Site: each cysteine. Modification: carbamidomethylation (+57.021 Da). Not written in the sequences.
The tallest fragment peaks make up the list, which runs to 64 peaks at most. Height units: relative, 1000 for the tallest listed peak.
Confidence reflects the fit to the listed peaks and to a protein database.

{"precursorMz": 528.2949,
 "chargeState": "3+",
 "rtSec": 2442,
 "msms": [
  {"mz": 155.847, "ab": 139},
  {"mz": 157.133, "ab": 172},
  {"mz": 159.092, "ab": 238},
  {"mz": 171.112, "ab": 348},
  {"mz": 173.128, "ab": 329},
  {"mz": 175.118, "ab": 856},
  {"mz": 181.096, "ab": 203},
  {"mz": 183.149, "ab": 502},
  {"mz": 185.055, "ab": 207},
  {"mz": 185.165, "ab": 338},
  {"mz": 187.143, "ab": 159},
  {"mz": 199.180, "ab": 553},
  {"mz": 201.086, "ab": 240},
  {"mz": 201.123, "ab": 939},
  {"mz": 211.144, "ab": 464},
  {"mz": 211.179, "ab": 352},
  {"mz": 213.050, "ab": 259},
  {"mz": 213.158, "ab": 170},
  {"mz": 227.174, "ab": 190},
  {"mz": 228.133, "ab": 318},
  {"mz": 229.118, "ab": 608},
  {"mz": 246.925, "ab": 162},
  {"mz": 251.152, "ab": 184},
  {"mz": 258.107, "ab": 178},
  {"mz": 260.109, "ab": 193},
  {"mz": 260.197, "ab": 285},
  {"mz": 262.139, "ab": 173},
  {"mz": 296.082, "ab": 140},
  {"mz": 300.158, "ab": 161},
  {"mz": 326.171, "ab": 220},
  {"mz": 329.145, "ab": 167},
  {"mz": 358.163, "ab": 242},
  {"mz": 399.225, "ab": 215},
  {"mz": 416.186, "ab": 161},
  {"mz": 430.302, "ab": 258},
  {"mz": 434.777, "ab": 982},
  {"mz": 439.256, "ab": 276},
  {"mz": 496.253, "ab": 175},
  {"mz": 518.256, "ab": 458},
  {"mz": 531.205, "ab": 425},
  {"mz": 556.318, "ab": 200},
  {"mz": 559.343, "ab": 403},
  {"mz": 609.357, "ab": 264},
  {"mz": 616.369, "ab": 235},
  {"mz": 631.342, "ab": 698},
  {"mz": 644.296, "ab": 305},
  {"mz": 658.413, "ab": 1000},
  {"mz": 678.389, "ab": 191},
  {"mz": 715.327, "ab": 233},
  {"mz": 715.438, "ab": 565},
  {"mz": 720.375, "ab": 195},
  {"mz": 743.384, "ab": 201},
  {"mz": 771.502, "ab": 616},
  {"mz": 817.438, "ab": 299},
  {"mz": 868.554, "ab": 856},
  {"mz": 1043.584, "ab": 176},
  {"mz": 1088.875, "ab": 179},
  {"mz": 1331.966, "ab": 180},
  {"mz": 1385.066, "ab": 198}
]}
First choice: DSQEALAPLVEVAIK [low]; alternatively DSQEALAPLVEVALK [low]
Matched peaks (first sequence):
| m/z | ion |
|---|---|
| 260.197 | y2 +IK |
| 430.302 | y4 +VA |
| 559.343 | y5 +E |
| 658.413 | y6 +V |
| 771.502 | y7 +L |
| 868.554 | y8 +P |
| 434.777 | y8 2+ |
| 531.205 | b5 |
| 644.296 | b6 +L |
| 715.327 | b7 +A |
| 185.055 | b2-H2O |
| 300.158 | int(EVA) |
| 329.145 | int(QEA) |
| 399.225 | int(VEVA) |
| 439.256 | int(PLVE) |

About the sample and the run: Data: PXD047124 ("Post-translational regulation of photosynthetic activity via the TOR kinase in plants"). The sample was obtained from Nicotiana benthamiana. Sample details: material: leaf; treatment: biotin labelling; time: 2 h; extract: streptavidin enrichment of biotinylated proteins. Proteins were proteolysed with trypsin. Tandem mass spectra were obtained on Q Exactive by means of HCD fragmentation.